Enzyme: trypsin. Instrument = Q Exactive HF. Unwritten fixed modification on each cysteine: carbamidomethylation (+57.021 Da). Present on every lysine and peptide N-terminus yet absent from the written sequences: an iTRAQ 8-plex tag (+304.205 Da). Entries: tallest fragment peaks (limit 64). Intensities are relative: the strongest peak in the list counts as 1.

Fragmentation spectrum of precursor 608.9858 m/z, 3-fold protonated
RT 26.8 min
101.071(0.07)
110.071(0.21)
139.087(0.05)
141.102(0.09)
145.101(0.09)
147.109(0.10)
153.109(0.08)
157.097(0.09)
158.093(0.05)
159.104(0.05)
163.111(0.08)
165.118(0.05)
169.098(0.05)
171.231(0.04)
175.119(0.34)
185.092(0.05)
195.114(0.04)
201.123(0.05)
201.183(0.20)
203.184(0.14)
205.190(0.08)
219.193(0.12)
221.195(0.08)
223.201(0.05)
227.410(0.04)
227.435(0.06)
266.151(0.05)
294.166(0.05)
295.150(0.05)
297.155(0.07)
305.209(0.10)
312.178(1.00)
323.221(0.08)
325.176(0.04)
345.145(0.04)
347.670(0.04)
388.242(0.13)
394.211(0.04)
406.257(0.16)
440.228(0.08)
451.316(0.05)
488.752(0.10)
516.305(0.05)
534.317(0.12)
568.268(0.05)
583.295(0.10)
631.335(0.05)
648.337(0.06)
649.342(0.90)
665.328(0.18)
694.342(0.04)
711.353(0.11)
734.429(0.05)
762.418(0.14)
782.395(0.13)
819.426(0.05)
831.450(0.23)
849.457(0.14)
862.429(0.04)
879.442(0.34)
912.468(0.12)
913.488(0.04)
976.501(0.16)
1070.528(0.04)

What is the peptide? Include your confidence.
TQDISPPAQGVDHR
Est. probability: 0.99
Other possibilities: none in contention

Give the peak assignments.
* 175.12 = y1+ +R
* 312.18 = y2+ +H
* 583.30 = y5+ +GVD
* 711.35 = y6+ +Q
* 782.40 = y7+ +A
* 879.44 = y8+ +P
* 440.23 = y8++
* 976.50 = y9+ +P
* 488.75 = y9++
* 406.26 = b1+ +T
* 534.32 = b2+ +Q
* 649.34 = b3+ +D
* 762.42 = b4+ +I
* 849.46 = b5+ +S
* 158.09 = y1-NH3+
* 294.17 = y2-H2O+
* 295.15 = y2-NH3+
* 347.67 = y6-NH3++
* 862.43 = y8-NH3+
* 516.31 = b2-H2O+
* 631.34 = b3-H2O+
* 831.45 = b5-H2O+
* 141.10 = internal PA-CO
* 157.10 = internal GV
* 169.10 = internal PA
* 185.09 = internal SP
* 195.11 = internal PP
* 201.12 = internal IS
* 266.15 = internal PPA
* 297.16 = internal PAQ
* 394.21 = internal PPAQ
* 568.27 = internal PAQGVD
* 101.07 = imm. Q
* 110.07 = imm. H

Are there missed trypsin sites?
None present.

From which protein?
Roundabout guidance receptor 2 (ROBO2, A0A452EBC6), residues 499 to 512; it is shared, with other genes numbering 3.